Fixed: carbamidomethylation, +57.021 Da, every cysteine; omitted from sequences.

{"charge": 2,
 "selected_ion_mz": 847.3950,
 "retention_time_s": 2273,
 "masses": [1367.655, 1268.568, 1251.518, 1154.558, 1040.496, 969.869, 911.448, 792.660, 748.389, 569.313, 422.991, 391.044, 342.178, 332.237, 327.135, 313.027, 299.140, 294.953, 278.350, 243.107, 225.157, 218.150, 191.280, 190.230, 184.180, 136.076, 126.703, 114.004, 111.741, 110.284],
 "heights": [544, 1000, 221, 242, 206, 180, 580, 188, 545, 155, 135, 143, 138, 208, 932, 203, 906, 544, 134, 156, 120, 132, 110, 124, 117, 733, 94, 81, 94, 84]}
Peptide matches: {"YYVNNEYTETELR": "highly likely, 90%"}
Calculated mass: 1692.7631 Da; Precursor error: +7.3 ppm; Intensity explained: 60%; Bonds covered: 5 of 12; Species: Homo sapiens; Neutral mass: 1692.775 Da; Order not fixed by the main ion series: T8-R13
Assignments: {"748.389": "y6", "911.448": "y7", "1040.496": "y8", "1268.568": "y10", "1367.655": "y11", "327.135": "b2", "299.140": "a2", "136.076": "imm. Y"}

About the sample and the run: The sample was prepared from Homo sapiens. The data were collected using HCD fragmentation.